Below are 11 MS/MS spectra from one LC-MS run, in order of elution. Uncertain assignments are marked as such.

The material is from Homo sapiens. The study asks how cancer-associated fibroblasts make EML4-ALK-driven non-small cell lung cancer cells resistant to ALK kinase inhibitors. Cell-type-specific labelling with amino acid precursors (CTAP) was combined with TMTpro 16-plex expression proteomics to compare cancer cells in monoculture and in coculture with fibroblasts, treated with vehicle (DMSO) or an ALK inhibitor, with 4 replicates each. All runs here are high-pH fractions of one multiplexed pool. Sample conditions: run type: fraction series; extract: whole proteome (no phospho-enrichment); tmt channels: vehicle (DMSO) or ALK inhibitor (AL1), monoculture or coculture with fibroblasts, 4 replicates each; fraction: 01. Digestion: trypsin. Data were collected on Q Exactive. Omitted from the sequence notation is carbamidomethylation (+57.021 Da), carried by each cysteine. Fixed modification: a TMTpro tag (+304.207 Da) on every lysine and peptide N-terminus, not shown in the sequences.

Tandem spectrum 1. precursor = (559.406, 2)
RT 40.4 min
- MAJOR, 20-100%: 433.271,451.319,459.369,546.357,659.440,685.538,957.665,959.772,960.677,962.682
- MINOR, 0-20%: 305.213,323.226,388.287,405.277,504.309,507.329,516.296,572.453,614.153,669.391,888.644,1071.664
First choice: unassigned

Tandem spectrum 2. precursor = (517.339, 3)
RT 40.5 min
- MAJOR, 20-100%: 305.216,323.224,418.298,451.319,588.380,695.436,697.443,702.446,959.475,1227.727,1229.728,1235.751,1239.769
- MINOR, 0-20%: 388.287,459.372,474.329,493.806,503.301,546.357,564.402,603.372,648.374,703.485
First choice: LQGVQRIK
Match probability: 95%
Molecular formula: C57[13C]14H126N16[15N]4O17
Bond coverage: 6 of 7
Protein: Copper-transporting ATPase 1 (ATP7A, Q04656)
Assignments:
y1 451.319
b1 418.298
intact tag 305.216
b4 702.446
b3 603.372
y2 564.402
b2 546.357
b6(2+) 493.806

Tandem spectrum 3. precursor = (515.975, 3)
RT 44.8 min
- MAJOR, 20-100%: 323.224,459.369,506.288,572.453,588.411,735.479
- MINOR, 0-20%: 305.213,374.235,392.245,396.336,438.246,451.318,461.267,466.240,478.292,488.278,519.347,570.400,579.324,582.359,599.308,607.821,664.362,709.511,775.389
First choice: no peptide assigned

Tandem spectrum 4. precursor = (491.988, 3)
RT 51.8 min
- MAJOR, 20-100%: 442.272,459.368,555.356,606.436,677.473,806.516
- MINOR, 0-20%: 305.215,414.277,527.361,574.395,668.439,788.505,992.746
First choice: HLIKAQR
Match probability: 45%
Assignments:
b1 442.272
b2 555.356
y4 806.516
a1 414.277
intact tag 305.215
b3 668.439
y4-18 788.505
a2 527.361

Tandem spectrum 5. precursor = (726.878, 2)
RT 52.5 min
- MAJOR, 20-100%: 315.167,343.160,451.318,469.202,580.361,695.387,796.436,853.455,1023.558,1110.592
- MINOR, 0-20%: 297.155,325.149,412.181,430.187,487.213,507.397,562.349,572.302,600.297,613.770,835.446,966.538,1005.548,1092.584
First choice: unidentified

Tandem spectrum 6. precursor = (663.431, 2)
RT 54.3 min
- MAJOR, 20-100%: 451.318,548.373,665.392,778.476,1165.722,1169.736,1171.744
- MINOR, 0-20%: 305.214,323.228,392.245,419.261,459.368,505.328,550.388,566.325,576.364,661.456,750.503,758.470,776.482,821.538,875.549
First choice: SIASLVK
Match probability: 80%
Assignments:
a3 548.373
y1 451.318
b6 875.549
b1 392.245
b3 576.364
intact tag 305.214
y5 821.538
b5 776.482
b2 505.328
y2 550.388
b5-18 758.470
y4 750.503

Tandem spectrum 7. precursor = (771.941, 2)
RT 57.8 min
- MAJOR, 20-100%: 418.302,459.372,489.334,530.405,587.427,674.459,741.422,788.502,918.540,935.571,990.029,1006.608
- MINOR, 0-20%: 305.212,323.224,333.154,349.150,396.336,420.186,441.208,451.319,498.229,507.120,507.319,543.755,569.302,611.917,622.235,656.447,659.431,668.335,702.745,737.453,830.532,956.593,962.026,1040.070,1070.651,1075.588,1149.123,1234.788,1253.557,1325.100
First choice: none found

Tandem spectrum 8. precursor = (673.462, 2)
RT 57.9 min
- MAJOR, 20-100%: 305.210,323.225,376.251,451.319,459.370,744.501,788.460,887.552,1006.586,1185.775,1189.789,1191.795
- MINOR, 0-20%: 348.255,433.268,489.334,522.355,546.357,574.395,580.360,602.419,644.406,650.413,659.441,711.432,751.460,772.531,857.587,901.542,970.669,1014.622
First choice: ALLVPPK
Match probability: 50%
Assignments:
b1 376.251
y1 451.319
b2 489.334
b3 602.419
y6 970.669
a1 348.255

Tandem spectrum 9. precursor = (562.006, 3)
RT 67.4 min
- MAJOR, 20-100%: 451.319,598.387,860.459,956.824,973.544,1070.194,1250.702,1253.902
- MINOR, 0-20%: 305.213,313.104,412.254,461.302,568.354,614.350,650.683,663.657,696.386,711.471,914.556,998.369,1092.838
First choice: VQACPILFK
Match probability: 75%
Assignments:
b5 860.459
y2 598.387
b6 973.544
y1 451.319
y3 711.471
intact tag 305.213
y5(2+) 461.302

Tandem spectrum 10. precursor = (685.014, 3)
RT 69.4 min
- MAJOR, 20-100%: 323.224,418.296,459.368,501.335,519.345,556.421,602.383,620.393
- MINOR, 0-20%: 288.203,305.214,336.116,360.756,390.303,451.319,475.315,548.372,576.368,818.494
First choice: no reliable match

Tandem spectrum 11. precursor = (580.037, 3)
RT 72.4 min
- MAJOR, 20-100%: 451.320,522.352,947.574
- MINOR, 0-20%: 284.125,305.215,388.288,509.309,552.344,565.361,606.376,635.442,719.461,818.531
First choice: STILVELINK
Match probability: 98%
Molecular formula: C67[13C]14H142N14[15N]4O22
Bond coverage: 6 of 9
Protein: Tyrosine-protein phosphatase non-receptor type 14 (PTPN14, Q15678)
Assignments:
y1 451.320
b6 947.574
y2 565.361
b4 719.461
b5 818.531
b3 606.376
intact tag 305.215